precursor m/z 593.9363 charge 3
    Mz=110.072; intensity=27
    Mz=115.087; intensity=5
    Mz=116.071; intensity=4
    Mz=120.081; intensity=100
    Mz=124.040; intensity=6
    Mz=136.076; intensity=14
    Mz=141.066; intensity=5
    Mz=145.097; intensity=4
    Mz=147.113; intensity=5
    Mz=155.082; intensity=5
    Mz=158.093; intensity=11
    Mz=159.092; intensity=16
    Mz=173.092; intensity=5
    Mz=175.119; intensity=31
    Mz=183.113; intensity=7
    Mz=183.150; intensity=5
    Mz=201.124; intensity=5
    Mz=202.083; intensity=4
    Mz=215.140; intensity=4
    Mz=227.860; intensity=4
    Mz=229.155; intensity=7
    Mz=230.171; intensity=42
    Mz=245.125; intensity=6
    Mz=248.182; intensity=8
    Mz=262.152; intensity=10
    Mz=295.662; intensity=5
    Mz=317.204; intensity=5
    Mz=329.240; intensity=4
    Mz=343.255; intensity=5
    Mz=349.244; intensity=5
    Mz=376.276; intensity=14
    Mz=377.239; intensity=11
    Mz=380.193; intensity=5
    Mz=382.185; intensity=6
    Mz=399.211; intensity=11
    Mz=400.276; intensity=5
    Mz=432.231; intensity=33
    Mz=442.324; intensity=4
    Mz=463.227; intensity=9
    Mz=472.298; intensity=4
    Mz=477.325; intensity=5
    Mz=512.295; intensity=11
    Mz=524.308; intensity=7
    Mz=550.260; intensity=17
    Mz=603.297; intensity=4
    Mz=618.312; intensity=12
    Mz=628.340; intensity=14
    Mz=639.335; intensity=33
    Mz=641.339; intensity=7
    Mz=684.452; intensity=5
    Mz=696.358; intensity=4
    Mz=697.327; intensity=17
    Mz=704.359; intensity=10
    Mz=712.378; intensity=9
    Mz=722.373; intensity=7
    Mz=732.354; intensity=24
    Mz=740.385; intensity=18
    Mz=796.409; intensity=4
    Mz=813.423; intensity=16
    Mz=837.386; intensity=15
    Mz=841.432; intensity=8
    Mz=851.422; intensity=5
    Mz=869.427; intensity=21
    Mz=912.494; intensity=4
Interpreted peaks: {"175.119": "y1 +R", "262.152": "y2 +S", "463.227": "y4 +NS", "550.260": "y5 +S", "697.327": "y6 +F", "317.204": "b1 +[+229.1629]-S", "432.231": "b2 +D", "618.312": "b3 +W", "732.354": "b4 +N", "158.093": "y1-17", "245.125": "y2-17", "837.386": "y8-64", "704.359": "a4", "120.081": "immonium F", "159.092": "immonium W", "230.171": "whole tag"}
Peptide: [+229.1629]-SDWNFGM[+15.9949]FSNSSR
Confidence in the match: very strong, 99%
Next best: none close
Calculated monoisotopic mass: 1778.7885 Da | Error: -0.8 ppm | Share of listed intensity explained: 48% | Protein: AFG3 like matrix AAA peptidase subunit 2, isoform A (Afg3l2, Q8T4G5) | Protein positions: 124-136 | Species: Drosophila melanogaster

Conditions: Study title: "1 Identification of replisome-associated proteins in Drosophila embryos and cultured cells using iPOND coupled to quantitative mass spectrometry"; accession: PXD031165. The analysed material came from Drosophila melanogaster. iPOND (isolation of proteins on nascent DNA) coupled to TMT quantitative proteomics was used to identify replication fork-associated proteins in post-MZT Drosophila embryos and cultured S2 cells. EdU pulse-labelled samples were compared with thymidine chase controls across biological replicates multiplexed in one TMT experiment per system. Conditions of this sample: extract: iPOND streptavidin pull-down of EdU-labelled nascent chromatin; multiplexed conditions: EdU pulse and thymidine chase replicates. The enzyme used for digestion was trypsin. Fragmentation | HCD.